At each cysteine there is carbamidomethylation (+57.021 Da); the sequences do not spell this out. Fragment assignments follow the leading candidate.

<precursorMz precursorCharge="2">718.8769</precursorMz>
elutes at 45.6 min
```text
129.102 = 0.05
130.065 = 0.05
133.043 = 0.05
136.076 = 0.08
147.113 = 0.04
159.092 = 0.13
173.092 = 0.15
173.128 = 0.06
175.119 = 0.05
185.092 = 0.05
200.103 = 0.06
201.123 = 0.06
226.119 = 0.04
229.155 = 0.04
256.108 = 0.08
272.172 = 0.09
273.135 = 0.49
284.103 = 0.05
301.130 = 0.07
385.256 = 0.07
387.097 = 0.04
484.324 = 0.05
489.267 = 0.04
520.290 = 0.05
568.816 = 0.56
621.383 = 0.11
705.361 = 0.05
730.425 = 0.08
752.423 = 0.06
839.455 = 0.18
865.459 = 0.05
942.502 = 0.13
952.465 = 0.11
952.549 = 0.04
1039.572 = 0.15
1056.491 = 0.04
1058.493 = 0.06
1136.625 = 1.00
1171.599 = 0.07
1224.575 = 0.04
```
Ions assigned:
175.119 y1
272.172 y2
385.256 y3
484.324 y4
621.383 y5
752.423 y6
839.455 y7
1039.572 y9
520.290 y9^2
1136.625 y10
568.816 y10^2
301.130 b2
284.103 b2-NH3
273.135 a2
173.128 int SL-CO
185.092 int PS
201.123 int SL
159.092 imm(W)
Peptide matches:
1. NWPSLSMHVLPR (0.99)
Mods: none; Monoisotopic mass: 1435.7394 Da; Error: -0.1 ppm; Backbone bonds with an ion: 9 of 11; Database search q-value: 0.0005; Source protein: Laminin subunit alpha-5 (LAMA5, O15230); Position in protein: 3362-3373; Species: Homo sapiens; Stretches of unproven order: N1-W2, S4-L5

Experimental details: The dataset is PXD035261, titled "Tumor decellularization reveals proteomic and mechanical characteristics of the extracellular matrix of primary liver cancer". Taxon: Homo sapiens. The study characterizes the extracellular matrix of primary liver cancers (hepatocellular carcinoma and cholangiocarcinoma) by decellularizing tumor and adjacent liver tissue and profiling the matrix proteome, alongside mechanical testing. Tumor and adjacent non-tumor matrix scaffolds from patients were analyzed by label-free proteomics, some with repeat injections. Protease used: trypsin. MS/MS on Orbitrap Fusion Lumos, fragmentation by HCD.